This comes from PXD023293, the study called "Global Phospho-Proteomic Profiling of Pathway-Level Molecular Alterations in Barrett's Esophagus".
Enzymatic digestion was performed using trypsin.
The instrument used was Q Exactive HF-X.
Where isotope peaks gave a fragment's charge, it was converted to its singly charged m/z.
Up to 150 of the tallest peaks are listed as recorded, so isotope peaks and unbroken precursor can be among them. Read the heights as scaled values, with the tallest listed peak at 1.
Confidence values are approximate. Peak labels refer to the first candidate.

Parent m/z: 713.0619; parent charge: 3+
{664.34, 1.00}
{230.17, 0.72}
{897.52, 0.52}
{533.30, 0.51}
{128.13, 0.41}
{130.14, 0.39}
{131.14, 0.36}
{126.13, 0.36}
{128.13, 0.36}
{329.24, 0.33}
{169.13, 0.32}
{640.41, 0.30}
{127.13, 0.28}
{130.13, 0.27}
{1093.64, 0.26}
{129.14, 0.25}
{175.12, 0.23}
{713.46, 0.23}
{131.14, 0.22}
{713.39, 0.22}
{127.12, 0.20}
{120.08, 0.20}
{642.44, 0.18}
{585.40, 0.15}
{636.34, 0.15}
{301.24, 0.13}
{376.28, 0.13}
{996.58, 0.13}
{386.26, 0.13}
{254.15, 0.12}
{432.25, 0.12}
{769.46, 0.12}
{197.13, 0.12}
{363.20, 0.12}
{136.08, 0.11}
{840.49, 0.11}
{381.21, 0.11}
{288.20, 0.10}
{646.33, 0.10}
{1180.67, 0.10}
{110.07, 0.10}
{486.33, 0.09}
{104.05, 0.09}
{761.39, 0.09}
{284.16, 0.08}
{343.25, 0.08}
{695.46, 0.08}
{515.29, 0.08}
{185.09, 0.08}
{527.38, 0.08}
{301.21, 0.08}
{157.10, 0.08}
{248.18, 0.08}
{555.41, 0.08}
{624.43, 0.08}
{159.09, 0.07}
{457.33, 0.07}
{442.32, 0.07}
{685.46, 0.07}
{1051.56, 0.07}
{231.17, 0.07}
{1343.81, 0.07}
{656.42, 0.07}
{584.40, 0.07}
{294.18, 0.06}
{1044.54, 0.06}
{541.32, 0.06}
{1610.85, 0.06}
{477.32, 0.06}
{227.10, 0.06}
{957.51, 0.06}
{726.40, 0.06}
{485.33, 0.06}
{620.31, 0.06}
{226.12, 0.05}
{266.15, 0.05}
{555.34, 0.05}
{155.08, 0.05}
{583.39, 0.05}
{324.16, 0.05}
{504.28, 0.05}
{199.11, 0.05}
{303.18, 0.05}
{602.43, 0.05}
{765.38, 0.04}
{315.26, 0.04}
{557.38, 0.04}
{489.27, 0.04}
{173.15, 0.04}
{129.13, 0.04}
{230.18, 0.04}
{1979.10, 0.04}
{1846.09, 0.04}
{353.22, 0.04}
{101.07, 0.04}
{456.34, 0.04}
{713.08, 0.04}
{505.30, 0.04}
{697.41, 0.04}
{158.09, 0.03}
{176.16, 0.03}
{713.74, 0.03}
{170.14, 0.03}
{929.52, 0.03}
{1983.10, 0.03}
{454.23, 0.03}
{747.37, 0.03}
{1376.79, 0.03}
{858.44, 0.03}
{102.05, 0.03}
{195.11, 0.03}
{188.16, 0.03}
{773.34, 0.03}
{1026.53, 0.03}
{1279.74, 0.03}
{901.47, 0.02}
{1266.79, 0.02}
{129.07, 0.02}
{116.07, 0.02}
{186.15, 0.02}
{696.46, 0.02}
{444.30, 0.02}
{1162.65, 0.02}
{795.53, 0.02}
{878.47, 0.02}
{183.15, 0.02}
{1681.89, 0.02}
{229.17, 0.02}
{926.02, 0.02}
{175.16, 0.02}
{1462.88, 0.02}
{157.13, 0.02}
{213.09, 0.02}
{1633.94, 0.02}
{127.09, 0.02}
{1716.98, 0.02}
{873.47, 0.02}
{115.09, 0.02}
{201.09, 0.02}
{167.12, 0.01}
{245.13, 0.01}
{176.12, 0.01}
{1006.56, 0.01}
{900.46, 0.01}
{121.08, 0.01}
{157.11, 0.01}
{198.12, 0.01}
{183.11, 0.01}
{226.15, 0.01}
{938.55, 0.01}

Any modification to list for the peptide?
Yes; a TMT 6/10/11-plex tag on the N-terminus.

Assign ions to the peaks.
y_1 +R = 175.12, y_2 +L = 288.20, y_5 +PVV = 583.39, y_6 +G = 640.41, y_7 +E = 769.46, y_8 +A = 840.49, y_9 +G = 897.52, y_10 +V = 996.58, y_11 +P = 1093.64, y_12 +S = 1180.67, y_13 +V = 1279.74, y_14 +P = 1376.79, b_1 +[TMT6plex]-A = 301.21, b_2 +M = 432.25, b_3 +T = 533.30, b_4 +M = 664.34, b_5 +P = 761.39, b_6 +P = 858.44, b_7 +V = 957.51, b_8 +S = 1044.54, y_1-H2O = 157.11, y_1-NH3 = 158.09, y_12-H2O = 1162.65, b_3-H2O = 515.29, b_4-H2O = 646.33, b_8-H2O = 1026.53, a_3 = 505.30, a_4 = 636.34, a_7 = 929.52, GA-CO internal = 101.07, GP-CO internal = 127.09, GA internal = 129.07, GP internal = 155.08, VG internal = 157.10, PP-CO internal = 167.12, PV-CO internal = 169.13, SP internal = 185.09, PP internal = 195.11, PV internal = 197.13, AE internal = 201.09, PVG internal = 254.15, PVS-H2O internal = 266.15, PVS internal = 284.16, PPV internal = 294.18, GPVV internal = 353.22, PPVS internal = 381.21, PVGAE internal = 454.23, Imm-E = 102.05, Imm-M = 104.05, whole tag = 230.17, tag reporter = 126.13, tag reporter = 127.12, tag reporter = 127.13, tag reporter = 128.13, tag reporter = 128.13, tag reporter = 129.13, tag reporter = 129.14, tag reporter = 130.13, tag reporter = 130.14, tag reporter = 131.14, tag reporter = 131.14, PV-CO internal iso1 = 170.14, y_1 iso1 = 176.12, whole tag iso1 = 231.17

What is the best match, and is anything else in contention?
{"[TMT6plex]-AMTMPPVSPVGAEGPVVLR": "almost certain"}